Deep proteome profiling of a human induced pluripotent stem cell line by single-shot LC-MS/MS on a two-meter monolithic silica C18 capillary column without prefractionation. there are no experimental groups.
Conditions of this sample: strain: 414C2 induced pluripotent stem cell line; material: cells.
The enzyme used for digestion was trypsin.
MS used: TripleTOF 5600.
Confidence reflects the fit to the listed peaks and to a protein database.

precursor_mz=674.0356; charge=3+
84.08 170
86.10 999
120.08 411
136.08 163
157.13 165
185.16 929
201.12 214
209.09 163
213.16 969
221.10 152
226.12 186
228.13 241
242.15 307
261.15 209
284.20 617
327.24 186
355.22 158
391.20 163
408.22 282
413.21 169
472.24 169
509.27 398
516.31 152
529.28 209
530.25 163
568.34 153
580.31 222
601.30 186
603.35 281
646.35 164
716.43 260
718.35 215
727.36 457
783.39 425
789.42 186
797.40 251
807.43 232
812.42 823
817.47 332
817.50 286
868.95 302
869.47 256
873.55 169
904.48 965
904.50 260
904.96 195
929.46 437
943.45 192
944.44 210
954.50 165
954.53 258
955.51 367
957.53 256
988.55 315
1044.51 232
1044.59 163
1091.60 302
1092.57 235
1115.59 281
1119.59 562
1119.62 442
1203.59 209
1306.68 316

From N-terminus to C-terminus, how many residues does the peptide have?
The peptide is 18 residues long.

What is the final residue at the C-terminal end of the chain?
K, that is, lysine.

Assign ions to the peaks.
261.15 [y2]; 408.22 [y3]; 509.27 [y4]; 580.31 [y5]; 807.43 [y7]; 954.50 [y8]; 727.36 [y12²⁺]; 812.42 [y14²⁺]; 868.95 [y15²⁺]; 904.48 [y16²⁺]; 213.16 [b2]; 284.20 [b3]; 391.20 [y3-NH3]; 789.42 [y7-H2O]; 601.30 [y10-H2O²⁺]; 718.35 [y12-H2O²⁺]; 185.16 [a2]; 228.13 [int(NL)]; 242.15 [int(ALG)]; 84.08 [immonium K-NH3]; 86.10 [immonium L/I]; 120.08 [immonium F]

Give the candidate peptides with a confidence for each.
LVALGLFSQHFNLATFNK
Reliability: very high, 99%

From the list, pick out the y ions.
y2, y3, y4, y5, y7, y8, y12, y14, y15 and y16.

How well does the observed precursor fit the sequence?
The error is -4.6 ppm, given a calculated m/z of 674.0387.